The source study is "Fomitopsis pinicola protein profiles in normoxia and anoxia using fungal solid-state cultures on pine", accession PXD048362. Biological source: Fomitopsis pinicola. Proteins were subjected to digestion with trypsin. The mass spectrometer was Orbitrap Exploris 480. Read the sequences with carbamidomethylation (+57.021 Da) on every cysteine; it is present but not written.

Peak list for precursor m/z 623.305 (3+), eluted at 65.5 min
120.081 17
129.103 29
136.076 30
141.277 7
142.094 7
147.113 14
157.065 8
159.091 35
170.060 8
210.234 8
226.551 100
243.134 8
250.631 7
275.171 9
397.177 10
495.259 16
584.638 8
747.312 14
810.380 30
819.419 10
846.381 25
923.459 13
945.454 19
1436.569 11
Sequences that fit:
- YLMHSDVVLWEGYQK - 99%
Molecular formula: C87H126N20O24S | Intensity explained: 55% | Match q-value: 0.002 | From protein: Cytochrome P450 (FOMPIDRAFT_1118911, S8EBB4) | Position in protein: 25-39 | Neutral mass: 1866.893 Da
Interpreted peaks: 147.113 [y1 +K], 275.171 [y2 +Q], 495.259 [y4 +GY], 810.380 [y6 +WE], 923.459 [y7 +L], 747.312 [b6], 846.381 [b7 +V], 945.454 [b8 +V], 129.103 [y1-H2O], 397.177 [y6-NH3 2+], 136.076 [immonium Y], 159.091 [immonium W]